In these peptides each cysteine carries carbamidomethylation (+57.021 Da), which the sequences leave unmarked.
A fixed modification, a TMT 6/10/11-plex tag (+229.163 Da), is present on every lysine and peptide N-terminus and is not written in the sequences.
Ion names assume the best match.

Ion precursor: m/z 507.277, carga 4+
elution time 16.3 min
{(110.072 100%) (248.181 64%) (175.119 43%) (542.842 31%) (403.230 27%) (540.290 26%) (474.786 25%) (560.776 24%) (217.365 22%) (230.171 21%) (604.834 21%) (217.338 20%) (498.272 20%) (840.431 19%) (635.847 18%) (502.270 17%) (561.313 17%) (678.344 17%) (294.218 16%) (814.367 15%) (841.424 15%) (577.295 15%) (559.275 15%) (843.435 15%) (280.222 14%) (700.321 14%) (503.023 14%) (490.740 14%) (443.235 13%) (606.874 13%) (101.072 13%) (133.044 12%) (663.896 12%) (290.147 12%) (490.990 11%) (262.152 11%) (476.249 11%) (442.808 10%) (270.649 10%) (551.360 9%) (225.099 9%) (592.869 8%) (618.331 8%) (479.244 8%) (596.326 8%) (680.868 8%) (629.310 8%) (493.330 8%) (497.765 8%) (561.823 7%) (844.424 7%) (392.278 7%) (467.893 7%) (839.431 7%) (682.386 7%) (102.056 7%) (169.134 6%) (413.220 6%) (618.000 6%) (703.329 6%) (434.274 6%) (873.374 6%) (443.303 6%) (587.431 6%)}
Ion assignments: y(1) +R 175.119; y(2) +D 290.147; y(3) +L 403.230; y(4) +H 540.290; y(4)++ 270.649; y(5) +C 700.321; y(6) +N 814.367; b(1) +K 587.431; b(1)++ 294.218; b(3)++ +PV 392.278; b(4)++ +T 442.808; b(6)++ +EA 542.842; b(7)++ +Q 606.874; b(8)++ +N 663.896; b(12)+++ 618.000; precursor-NH3++++ 503.023; imm(Q) 101.072; imm(E) 102.056; imm(H) 110.072; imm(C(cam)) 133.044; intact tag 230.171; b(12)+++ M+1 618.331
First choice: KPVTEAQNCHLDR
Reliability: 99%
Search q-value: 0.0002 | Measured neutral mass: 2025.079 Da

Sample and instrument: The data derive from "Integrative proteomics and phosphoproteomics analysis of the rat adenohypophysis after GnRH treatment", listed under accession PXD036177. Taxon: Rattus norvegicus. The sample: material: adenohypophysis; multiplexed conditions: negative control and GnRH (gonadorelin) treated. Digestion protease: trypsin. Measured on Q Exactive HF (HCD).